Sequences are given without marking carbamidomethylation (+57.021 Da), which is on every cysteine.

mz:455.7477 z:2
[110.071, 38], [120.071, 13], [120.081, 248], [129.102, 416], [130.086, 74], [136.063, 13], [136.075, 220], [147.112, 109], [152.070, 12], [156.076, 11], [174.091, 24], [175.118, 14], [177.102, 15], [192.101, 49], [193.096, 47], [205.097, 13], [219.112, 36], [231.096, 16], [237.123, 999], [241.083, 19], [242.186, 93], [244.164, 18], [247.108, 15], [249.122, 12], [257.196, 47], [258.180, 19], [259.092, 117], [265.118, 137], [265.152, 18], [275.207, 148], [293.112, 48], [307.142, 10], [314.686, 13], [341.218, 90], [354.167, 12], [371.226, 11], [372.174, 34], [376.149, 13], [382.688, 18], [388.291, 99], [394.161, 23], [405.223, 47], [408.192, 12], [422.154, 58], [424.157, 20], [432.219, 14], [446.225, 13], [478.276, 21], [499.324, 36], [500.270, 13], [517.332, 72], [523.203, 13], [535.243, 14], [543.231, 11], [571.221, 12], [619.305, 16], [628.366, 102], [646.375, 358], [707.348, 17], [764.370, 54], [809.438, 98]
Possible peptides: {"TYEEIKK": "confident, 99%"}
Theoretical neutral mass: 909.4807 Da
Error: +0.1 ppm
Backbone bonds with an ion: 6 of 6
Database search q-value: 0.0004
Annotated peaks: 147.112: y1; 275.207: y2; 388.291: y3; 517.332: y4; 646.375: y5; 809.438: y6; 405.223: y6^2; 265.118: b2; 394.161: b3; 523.203: b4; 129.102: y1-H2O; 130.086: y1-NH3; 257.196: y2-H2O; 258.180: y2-NH3; 499.324: y4-H2O; 628.366: y5-H2O; 314.686: y5-H2O^2; 247.108: b2-H2O; 376.149: b3-H2O; 237.123: a2; 231.096: internal-EE-CO; 241.083: internal-EE-H2O; 242.186: internal-IK; 259.092: internal-EE; 293.112: internal-YE; 354.167: internal-EEI-H2O; 371.226: internal-EIK; 372.174: internal-EEI; 422.154: internal-YEE; 500.270: internal-EEIK; 136.075: Y immonium

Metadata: Protein cleavage by trypsin. Note that the data were acquired on Q Exactive with HCD fragmentation.